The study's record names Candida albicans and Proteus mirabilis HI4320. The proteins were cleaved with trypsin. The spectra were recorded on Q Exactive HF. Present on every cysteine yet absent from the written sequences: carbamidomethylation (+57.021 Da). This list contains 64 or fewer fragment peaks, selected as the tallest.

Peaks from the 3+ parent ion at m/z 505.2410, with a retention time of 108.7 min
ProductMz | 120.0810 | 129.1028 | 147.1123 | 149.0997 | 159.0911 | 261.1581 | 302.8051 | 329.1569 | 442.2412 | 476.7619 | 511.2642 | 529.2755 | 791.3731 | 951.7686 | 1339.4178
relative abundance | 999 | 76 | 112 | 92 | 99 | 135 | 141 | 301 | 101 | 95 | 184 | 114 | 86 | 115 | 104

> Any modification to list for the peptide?
No, nothing to report.

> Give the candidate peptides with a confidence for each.
RGDLSFDEFWNK
Est. probability: 99%

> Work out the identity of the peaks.
120.0810 = imm. F, 129.1028 = y1-H2O, 147.1123 = y1, 159.0911 = imm. W, 261.1581 = y2, 329.1569 = b3, 442.2412 = b4, 511.2642 = b5-H2O, 529.2755 = b5, 791.3731 = b7